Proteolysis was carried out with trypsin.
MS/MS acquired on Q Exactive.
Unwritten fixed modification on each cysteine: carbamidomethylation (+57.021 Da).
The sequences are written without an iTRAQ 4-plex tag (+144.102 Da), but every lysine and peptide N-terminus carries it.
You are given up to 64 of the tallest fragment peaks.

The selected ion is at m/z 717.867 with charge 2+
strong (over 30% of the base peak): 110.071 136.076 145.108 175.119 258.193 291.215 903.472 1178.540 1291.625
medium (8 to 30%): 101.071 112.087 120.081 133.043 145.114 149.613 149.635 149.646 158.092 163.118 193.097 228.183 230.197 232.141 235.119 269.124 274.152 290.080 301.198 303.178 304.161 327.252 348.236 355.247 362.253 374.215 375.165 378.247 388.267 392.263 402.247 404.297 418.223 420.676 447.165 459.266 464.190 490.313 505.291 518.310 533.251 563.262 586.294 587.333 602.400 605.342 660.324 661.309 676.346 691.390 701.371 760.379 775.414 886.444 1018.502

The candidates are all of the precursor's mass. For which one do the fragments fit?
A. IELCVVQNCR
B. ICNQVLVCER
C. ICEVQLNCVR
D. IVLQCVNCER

Best fit: B
Counting the matched b and y ions gives 2 for A, 10 for B, 3 for C and 4 for D.

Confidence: firm
Fragment matches: whole tag at 145.108; y1 at 175.119; y7 at 903.472; b1 at 258.193; a1 at 230.197; y3-NH3 at 447.165; y5 at 676.346; y1-NH3 at 158.092; y3 at 464.190; immonium C(cam) at 133.043; y7-NH3 at 886.444; b4 at 660.324; y4 at 563.262; b2 at 418.223; y6 at 775.414; immonium R-NH3 at 112.087; y2 at 304.161; immonium Q at 101.071